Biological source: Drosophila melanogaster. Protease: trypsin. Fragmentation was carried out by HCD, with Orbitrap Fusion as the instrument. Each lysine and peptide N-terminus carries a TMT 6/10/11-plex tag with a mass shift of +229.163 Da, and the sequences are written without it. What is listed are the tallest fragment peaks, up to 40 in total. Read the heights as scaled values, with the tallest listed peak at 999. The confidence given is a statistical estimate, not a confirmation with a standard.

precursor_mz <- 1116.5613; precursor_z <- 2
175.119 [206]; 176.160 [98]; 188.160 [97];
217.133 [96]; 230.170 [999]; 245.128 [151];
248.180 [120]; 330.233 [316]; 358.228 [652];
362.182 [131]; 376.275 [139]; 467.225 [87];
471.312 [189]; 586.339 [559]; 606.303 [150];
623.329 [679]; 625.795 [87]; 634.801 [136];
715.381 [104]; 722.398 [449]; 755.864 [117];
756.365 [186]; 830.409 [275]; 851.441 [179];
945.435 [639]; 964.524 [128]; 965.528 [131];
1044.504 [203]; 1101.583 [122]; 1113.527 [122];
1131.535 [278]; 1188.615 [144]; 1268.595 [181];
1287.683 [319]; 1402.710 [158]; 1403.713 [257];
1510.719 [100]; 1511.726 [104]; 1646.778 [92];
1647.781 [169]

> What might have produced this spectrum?
* QLDEDDVSHIEVPFFGR (confidence 0.99)

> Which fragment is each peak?
175.119 y1 | 623.329 y5 | 722.398 y6 | 851.441 y7 | 964.524 y8 | 1101.583 y9 | 1188.615 y10 | 1287.683 y11 | 1402.710 y12 | 1646.778 y14 | 358.228 b1 | 471.312 b2 | 586.339 b3 | 715.381 b4 | 830.409 b5 | 945.435 b6 | 1044.504 b7 | 1131.535 b8 | 1268.595 b9 | 634.801 b9^2 | 1510.719 b11 | 755.864 b11^2 | 362.182 y3-NH3 | 606.303 y5-NH3 | 1113.527 b8-H2O | 625.795 b9-H2O^2 | 330.233 a1 | 217.133 int PF-CO | 245.128 int PF | 467.225 int SHIE | 230.170 intact tag | 756.365 b11^2 13C | 965.528 y8 13C | 1403.713 y12 13C | 1511.726 b11 13C | 1647.781 y14 13C

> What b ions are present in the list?
b1, b2, b3, b4, b5, b6, b7, b8, b9 and b11.

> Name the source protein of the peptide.
Evolutionarily conserved signaling intermediate in Toll pathway, mitochondrial (ECSIT, Q9U6M0), residues 297 to 313.

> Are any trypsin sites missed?
No missed cleavages.

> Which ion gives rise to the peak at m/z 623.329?
m/z 623.329 is labelled y5, which refers to the last 5 residues (PFFGR), charge 1+.